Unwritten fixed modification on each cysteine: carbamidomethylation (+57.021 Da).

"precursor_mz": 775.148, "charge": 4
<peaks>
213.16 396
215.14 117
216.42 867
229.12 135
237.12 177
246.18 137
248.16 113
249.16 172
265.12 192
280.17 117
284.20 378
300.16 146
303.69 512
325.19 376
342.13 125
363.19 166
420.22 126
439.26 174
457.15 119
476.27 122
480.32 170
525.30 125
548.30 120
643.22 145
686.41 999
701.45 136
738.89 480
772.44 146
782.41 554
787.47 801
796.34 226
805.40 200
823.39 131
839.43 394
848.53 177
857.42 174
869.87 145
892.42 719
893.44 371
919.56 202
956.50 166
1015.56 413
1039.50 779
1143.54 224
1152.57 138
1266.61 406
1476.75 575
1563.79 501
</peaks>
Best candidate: YIHSHQTLYAM(+15.99)DDFLQAQAFLQTIVK (0.90)
Modifications: oxidation on M11
Cleavages seen: 7 of 25
Protein: Glutamyl aminopeptidase (pepA, A0AAX1K2Q9)
Location: 317-342
Taxon: Streptococcus mutans
Measured neutral mass: 3096.563 Da
Residues the ladder does not order: Y1-Y9, A10-D13, L15-Q18, L21-I24, V25-K26
Matched peaks:
- 246.18: y2
- 249.16: a2
- 701.45: y6
- 796.34: b13(2+)
- 848.53: y7
- 869.87: b14(2+)
- 919.56: y8
- 1143.54: b9
Probably co-isolated: VLALTIGNPEDDADITPLIDTK (3+), giving b2 213.16, y2 248.16, b3 284.20, y3 363.19, y4 476.27, y9 1015.56

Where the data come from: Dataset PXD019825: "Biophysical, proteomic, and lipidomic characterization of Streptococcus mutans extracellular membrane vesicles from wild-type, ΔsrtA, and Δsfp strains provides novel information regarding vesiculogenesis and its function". Sample organism: Streptococcus mutans serotype C. Conditions of this sample: material: cytoplasmic membrane; medium: Terleckyj defined medium; genotype: wild type. Digest: trypsin. Acquisition instrument: Q Exactive HF.